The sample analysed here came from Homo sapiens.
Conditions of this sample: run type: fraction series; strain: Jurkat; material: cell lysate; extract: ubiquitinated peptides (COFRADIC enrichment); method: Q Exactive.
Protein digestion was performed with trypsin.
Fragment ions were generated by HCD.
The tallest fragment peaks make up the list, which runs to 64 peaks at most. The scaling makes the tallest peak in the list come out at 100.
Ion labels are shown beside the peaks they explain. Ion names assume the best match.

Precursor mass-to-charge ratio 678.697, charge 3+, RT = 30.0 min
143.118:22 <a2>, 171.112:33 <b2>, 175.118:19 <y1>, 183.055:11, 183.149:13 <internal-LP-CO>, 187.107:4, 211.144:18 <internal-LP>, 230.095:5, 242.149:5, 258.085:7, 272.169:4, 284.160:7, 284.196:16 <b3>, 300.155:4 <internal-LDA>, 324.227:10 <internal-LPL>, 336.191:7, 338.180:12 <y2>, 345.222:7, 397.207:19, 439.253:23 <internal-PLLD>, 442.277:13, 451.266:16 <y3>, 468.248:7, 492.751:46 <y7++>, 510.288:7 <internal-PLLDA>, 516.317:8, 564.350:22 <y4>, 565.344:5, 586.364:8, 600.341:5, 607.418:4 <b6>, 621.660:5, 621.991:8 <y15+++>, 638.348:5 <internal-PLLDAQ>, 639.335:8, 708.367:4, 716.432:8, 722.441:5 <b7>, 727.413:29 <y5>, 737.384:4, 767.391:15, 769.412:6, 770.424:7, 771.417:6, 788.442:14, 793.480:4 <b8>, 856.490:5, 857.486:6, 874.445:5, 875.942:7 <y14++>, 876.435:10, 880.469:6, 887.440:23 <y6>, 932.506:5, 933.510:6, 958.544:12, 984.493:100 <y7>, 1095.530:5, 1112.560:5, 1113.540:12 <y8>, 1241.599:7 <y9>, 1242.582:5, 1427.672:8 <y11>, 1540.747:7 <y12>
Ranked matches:
- AVLPLLDAQQ(+0.98)PC(+57.02)YLLYR (70%)
- AVLPLLDAQ(+0.98)QPC(+57.02)YLLYR (25%)